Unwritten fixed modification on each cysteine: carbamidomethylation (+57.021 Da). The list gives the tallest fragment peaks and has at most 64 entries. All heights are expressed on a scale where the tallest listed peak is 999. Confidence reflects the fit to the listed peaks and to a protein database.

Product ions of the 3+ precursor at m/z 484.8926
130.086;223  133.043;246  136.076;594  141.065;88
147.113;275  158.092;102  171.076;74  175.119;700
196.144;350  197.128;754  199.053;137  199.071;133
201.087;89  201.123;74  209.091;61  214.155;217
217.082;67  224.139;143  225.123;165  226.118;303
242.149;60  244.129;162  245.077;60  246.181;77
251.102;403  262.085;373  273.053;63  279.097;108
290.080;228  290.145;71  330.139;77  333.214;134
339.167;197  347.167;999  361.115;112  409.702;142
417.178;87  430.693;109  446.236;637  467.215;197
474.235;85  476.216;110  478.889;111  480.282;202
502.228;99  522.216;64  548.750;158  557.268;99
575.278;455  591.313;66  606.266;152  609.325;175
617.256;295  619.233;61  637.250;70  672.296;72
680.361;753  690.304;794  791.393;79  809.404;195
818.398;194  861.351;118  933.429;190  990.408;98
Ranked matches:
  QLDYDKDEVGDR 99%
Elemental formula: C60H93N17O25; Calculated mass: 1451.6529 Da; Precursor mass error: +2.1 ppm; Bonds covered: 10 of 11; Protein match: Thrombospondin-2 (Thbs2, Q03350); Residues: 764-775; Organism: Mus musculus
Fragment matches: 136.08 imm. Y; 158.09 y1-17; 175.12 y1; 214.16 a2; 217.08 DE-28 internal; 224.14 b2-18; 225.12 b2-17; 242.15 b2; 244.13 DK internal; 245.08 DE internal; 251.10 DY-28 internal; 279.10 DY internal; 290.15 y2; 330.14 y3-17; 339.17 b3-18; 347.17 y3; 409.70 y7^2; 430.69 b7-18^2; 446.24 y4; 467.22 y8^2; 478.89 prec-18^3; 502.23 b4-18; 522.22 DYDK internal; 548.75 y9^2; 557.27 y5-18; 575.28 y5; 606.27 y10^2; 617.26 b5-18; 672.30 y6-18; 690.30 y6; 818.40 y7; 933.43 y8; 990.41 b8-17

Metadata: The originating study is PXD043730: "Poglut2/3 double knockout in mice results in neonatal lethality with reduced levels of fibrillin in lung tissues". The sample analysed here came from Mus musculus. Protease used: trypsin. Instrument: Q Exactive, HCD.